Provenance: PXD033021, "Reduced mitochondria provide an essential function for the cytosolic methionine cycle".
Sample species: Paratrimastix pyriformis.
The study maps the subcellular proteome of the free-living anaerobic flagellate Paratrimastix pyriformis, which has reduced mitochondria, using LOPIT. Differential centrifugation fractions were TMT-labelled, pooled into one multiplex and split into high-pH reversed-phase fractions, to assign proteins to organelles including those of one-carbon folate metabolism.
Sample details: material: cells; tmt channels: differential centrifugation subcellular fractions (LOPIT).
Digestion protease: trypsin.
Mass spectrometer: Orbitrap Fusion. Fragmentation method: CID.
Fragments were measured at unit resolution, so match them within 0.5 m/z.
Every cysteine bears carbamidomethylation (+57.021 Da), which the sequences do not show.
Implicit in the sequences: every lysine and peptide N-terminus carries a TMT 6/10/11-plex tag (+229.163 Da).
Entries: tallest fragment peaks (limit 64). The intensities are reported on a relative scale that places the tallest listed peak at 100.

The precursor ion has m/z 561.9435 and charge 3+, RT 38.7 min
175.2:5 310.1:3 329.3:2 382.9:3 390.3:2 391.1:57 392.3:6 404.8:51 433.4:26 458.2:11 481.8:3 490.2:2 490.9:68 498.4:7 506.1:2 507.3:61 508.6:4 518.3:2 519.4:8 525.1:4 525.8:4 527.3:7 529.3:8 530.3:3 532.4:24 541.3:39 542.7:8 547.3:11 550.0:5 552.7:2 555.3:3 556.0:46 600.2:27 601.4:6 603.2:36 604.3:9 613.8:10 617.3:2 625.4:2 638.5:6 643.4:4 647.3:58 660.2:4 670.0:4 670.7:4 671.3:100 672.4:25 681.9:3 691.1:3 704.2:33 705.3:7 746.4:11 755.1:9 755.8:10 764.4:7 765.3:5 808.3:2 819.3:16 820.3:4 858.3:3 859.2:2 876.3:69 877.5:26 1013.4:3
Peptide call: VEAAAHGDTPDSER
Posterior probability: 0.99
Cleavages seen: 11 of 13
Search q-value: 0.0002
Species: Paratrimastix pyriformis
Order not fixed by the main ion series: V1-E2, S12-E13
Peak annotations:
175.2	y1
391.1	y3
404.8	b6++
433.4	b7++
458.2	b2
490.9	b8++
506.1	y4
507.3	y9++
529.3	b3
530.3	b3 iso1
532.4	b9-H2O++
541.3	b9++
542.7	y10++
556.0	p-H2O+++
600.2	b4
601.4	b4 iso1
603.2	y5
604.3	y5 iso1
613.8	y12++
643.4	a5
647.3	b11++
671.3	b5
672.4	b5 iso1
704.2	y6
705.3	y6 iso1
746.4	b13-H2O++
755.8	b13++
808.3	b6
819.3	y7
820.3	y7 iso1
858.3	y8-H2O
859.2	y8-H2O iso1
876.3	y8
877.5	y8 iso1
1013.4	y9